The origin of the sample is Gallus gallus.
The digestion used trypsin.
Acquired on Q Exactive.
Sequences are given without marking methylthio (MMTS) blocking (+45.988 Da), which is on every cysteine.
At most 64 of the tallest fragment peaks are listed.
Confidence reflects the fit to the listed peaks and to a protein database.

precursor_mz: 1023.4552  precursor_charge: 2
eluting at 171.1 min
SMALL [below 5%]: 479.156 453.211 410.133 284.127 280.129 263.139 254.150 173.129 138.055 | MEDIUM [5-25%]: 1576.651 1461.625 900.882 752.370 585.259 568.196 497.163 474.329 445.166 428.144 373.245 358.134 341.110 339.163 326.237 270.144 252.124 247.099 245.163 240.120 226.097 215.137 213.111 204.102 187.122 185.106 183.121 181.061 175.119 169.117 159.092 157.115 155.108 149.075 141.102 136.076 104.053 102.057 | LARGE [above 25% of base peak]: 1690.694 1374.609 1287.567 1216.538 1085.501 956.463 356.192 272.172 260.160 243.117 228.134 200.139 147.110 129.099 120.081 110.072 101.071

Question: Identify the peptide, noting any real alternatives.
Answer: NIQNDSSAMEGFCETLLK
Match probability: 0.99
Lower-ranked matches: none

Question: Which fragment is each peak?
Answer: 200.14: a2, 1216.54: y10, 228.13: b2, 956.46: y8, 101.07: immonium Q, 1085.50: y9, 1690.69: y15, 147.11: y1, 1374.61: y12, 120.08: immonium F, 1287.57: y11, 356.19: b3, 1461.63: y13, 752.37: y6, 1576.65: y14, 474.33: y4, 215.14: int TL, 358.13: int QND, 339.16: b3-NH3, 900.88: y16-H2O^2+, 104.05: immonium M, 585.26: b5, 445.17: int QNDS, 453.21: b4-NH3

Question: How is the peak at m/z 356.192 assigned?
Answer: Peak m/z 356.192 -> b3: the first 3 residues (NIQ), charge 1+.

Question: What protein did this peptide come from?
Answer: Tubulin-specific chaperone D (TBCD, A0A8V1ANP8), residues 1046 to 1063.

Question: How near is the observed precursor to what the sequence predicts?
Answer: A theoretical m/z of 1023.4525 puts the error at +2.7 ppm.

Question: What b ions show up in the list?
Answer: b2, b3 and b5.